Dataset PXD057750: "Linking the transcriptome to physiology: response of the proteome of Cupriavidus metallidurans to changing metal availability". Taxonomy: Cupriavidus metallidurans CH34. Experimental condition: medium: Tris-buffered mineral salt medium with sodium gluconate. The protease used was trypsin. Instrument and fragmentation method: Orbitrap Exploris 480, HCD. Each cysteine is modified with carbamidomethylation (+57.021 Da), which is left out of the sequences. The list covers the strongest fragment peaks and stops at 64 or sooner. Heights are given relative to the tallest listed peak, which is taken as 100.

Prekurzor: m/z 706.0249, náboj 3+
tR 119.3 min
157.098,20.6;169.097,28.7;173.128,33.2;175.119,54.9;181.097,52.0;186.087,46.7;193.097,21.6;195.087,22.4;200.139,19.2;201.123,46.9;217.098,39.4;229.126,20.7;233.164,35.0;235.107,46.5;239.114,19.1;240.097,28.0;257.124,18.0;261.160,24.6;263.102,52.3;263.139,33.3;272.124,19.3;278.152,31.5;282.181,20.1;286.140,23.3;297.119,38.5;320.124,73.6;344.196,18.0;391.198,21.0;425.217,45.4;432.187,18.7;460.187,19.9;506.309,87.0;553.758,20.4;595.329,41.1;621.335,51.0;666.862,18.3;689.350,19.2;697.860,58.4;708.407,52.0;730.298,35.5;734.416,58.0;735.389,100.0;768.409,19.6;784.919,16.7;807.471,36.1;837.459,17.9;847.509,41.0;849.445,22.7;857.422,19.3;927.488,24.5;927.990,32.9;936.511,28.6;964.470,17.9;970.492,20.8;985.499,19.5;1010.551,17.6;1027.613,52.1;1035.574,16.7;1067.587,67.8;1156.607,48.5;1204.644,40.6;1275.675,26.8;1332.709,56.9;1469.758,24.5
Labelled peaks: 175.119 y1, 506.309 y4, 621.335 y5, 734.416 y6, 847.509 y7, 1010.551 y8, 1067.587 y9, 1204.644 y10, 1275.675 y11, 1332.709 y12, 666.862 y12^2+, 1469.758 y13, 735.389 y13^2+, 784.919 y14^2+, 849.445 y15^2+, 927.488 y17^2+, 263.102 b2, 320.124 b3, 553.758 b11^2+, 235.107 a2, 157.098 internal GV, 195.087 internal HG, 233.164 internal FL-CO, 261.160 internal FL, 272.124 internal DGV, 286.140 internal GVE, 927.990 y17^2+ M+1
Call: FDGVEVHGAHGYLLDAFLR
Confidence: 99%
Chemical formula: C98H142N26O27
Precursor mass error: -0.4 ppm
Intensity explained: 49%
Bond coverage: 15 of 18
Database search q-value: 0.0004
Termini: one end was not made by the enzyme
Stretches of unproven order: F1-D2, A16-L18